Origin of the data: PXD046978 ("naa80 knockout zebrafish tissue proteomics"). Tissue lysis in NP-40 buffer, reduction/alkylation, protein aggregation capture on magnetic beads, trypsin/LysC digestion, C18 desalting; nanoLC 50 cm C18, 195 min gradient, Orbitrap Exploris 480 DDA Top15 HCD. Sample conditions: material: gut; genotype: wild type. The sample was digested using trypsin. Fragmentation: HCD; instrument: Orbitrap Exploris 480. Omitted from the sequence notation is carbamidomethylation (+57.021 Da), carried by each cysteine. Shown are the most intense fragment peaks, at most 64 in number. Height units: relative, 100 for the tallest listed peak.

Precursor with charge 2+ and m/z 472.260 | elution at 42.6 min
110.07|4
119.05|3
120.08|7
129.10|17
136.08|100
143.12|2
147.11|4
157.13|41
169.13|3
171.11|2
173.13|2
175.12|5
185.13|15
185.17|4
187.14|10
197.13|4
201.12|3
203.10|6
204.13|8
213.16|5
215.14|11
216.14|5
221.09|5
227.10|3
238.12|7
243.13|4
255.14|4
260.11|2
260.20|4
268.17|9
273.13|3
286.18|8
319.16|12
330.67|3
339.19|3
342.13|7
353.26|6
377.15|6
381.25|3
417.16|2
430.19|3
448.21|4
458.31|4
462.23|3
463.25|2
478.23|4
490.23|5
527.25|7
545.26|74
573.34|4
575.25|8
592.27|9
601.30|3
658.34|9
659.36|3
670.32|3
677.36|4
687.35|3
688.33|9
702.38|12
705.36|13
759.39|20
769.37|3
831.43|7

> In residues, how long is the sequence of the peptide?
9 residues in total.

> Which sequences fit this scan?
ALTLPEDGK (prob. 0.99)

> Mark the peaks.
147.11 is y1, 204.13 is y2, 319.16 is y3, 448.21 is y4, 545.26 is y5, 273.13 is y5^2, 658.34 is y6, 759.39 is y7, 185.13 is b2, 286.18 is b3, 129.10 is y1-H2O, 430.19 is y4-H2O, 527.25 is y5-H2O, 268.17 is b3-H2O, 381.25 is b4-H2O, 157.13 is a2, 342.13 is internal-PED

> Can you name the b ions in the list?
b2 and b3.

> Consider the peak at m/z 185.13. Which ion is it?
m/z 185.13 is identified as b2, representing the first 2 residues (AL), charge 1+.

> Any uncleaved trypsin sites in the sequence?
Zero.